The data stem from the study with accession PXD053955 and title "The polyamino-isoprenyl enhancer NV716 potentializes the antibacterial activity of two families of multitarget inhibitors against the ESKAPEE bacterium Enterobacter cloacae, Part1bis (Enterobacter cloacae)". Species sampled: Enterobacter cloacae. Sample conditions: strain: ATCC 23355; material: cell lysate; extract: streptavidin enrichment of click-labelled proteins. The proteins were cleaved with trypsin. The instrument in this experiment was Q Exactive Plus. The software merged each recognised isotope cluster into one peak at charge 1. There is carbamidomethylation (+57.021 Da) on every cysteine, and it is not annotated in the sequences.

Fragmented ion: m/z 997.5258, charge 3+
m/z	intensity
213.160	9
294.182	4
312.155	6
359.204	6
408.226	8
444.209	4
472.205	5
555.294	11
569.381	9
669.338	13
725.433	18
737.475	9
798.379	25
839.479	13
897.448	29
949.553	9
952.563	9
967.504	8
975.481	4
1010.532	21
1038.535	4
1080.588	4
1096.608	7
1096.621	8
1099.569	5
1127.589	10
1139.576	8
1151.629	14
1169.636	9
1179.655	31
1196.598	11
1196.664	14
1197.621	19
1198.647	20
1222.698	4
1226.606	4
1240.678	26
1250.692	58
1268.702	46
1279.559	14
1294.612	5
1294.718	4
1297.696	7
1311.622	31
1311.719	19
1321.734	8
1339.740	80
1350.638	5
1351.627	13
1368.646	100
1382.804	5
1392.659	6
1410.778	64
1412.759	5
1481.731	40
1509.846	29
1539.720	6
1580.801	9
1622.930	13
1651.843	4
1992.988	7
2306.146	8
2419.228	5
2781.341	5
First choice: VLVTRPAPDFTAAAVLGN(deam)GEIVENFNFK [very high]
Formula: C137H212N34O41 | Monoisotopic mass: 2989.5549 Da | Intensity explained: 69% | Backbone bonds with an ion: 20 of 27 | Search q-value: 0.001 | Observed mass: 2989.556 Da
Annotation: b2 (213.160) | y2 (294.182) | y3 (408.226) | y4 (555.294) | b5 (569.381) | y5 (669.338) | b7 (737.475) | y6 (798.379) | y7 (897.448) | b9 (949.553) | y8 (1010.532) | b10 (1096.621) | y9 (1139.576) | b11-H2O (1179.655) | y10 (1196.598) | b12-H2O (1250.692) | b12 (1268.702) | y11 (1311.622) | b13-H2O (1321.734) | b13 (1339.740) | y12-H2O (1350.638) | y12-NH3 (1351.627) | y12 (1368.646) | b14 (1410.778) | y13 (1481.731) | b15 (1509.846) | y14 (1580.801) | b16 (1622.930) | y15 (1651.843)